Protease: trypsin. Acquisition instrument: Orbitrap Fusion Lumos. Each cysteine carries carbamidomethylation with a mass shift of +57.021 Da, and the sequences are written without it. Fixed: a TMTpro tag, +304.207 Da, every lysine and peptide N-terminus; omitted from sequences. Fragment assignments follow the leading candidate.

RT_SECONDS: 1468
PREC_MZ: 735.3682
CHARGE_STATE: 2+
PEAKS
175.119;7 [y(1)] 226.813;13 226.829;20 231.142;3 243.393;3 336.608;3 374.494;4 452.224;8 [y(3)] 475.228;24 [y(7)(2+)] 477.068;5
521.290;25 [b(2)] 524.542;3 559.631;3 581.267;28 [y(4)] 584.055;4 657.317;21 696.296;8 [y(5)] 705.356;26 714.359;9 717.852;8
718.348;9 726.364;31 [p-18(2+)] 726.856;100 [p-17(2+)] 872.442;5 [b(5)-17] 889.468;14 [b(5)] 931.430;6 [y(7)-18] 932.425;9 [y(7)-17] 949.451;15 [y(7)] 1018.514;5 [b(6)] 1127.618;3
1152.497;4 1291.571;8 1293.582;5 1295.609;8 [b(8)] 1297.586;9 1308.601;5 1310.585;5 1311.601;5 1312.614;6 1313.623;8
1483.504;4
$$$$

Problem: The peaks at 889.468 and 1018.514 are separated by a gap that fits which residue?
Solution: That is a gap of 129.046, so it matches glutamate (E) (residue mass 129.043).

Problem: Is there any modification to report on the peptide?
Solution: Negative.

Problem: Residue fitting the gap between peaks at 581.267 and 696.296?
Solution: A difference of 115.029 is observed; it matches aspartate (D), residue mass 115.027.

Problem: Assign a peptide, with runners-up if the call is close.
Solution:
1) SEPRDEYNR [0.99]

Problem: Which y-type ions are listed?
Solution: y1, y3, y4, y5 and y7.

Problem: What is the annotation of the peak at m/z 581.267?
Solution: The peak at m/z 581.267 belongs to y(4), i.e. the last 4 residues (EYNR), charge 1+.

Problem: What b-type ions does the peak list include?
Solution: b2, b5, b6 and b8.